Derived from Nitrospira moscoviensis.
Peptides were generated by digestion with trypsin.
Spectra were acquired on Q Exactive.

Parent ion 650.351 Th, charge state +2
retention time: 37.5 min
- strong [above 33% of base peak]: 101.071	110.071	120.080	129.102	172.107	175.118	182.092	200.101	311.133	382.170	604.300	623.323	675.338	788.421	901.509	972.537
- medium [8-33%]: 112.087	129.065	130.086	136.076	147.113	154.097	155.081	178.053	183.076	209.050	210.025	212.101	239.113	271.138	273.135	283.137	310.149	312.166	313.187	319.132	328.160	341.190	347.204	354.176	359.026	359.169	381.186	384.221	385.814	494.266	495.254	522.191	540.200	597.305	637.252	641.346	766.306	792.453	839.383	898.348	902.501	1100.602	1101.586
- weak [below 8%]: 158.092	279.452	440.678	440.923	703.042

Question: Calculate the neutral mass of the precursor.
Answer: Result 1298.687 Da; calc: (m/z − 1.00728) × 2.

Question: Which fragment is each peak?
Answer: 675.338 is y7, 311.133 is b3-17, 788.421 is y8, 382.170 is b4-17, 901.509 is y9, 604.300 is y6, 972.537 is y10, 175.118 is y1, 101.071 is a1, 182.092 is b2-18, 200.101 is b2, 172.107 is a2, 1100.602 is y11, 328.160 is b3, 641.346 is prec-18^2, 381.186 is b4-18, 495.254 is b5-17, 183.076 is b2-17, 310.149 is b3-18, 347.204 is y3, 129.065 is internal AG, 313.187 is internal QAL, 271.138 is internal AQA, 112.087 is imm. R-17, 384.221 is internal AQAL, 494.266 is b5-18, 158.092 is y1-17

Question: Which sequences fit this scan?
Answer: QAQALLAGAETAR (prob. 99%)

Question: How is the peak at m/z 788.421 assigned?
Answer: The signal at m/z 788.421 corresponds to y8, namely the last 8 residues (LAGAETAR), charge 1+.

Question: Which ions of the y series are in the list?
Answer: y1, y3, y6, y7, y8, y9, y10 and y11.